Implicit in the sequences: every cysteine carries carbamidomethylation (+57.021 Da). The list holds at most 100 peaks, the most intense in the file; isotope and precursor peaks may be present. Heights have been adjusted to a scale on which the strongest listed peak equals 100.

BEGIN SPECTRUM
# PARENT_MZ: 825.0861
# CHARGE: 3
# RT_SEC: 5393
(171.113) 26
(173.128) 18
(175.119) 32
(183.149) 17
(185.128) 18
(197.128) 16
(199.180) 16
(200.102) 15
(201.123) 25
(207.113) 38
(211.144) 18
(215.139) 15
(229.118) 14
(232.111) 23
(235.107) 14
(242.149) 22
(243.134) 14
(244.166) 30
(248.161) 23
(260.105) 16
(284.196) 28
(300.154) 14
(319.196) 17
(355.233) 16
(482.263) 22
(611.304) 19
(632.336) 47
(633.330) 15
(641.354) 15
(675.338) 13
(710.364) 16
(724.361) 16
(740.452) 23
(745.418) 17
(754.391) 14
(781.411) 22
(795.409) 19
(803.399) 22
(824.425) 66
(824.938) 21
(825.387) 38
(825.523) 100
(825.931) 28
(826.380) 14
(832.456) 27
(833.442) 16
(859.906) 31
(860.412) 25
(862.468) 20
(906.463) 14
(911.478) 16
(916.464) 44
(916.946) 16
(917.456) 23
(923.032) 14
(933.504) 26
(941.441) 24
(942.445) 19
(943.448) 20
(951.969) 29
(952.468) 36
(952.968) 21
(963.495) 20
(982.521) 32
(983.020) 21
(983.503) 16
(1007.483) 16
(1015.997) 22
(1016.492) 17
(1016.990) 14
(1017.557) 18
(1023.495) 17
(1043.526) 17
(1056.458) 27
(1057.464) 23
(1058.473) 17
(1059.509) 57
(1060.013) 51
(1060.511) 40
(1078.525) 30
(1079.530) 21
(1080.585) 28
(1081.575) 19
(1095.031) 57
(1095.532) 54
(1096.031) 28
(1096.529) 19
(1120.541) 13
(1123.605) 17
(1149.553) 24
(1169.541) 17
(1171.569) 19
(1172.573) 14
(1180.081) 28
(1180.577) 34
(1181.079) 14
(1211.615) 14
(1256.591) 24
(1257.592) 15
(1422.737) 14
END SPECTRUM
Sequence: LIAEHQAVAFMLADMSIGVETAR (90%)
Matched intensity: 15%
Residues whose order the peaks leave open: L1-V8, G18-A22
Ions assigned:
mz,ion
175.119,y1
199.180,a2
632.336,y6
675.338,b6-NH3
745.418,y7
832.456,y8
862.468,b8
933.504,b9
963.495,y9
1078.525,y10
1079.530,y10 13C
1080.585,b10
1149.553,y11
1171.569,y22-H2O^2
1211.615,b11

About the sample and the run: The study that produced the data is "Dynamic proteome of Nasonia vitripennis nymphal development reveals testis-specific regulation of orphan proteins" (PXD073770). Species of origin: Nasonia vitripennis. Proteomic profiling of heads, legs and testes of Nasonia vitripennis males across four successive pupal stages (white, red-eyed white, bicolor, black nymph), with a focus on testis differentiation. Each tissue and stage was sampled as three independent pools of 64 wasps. Cleaved with trypsin. Measured on Q Exactive HF.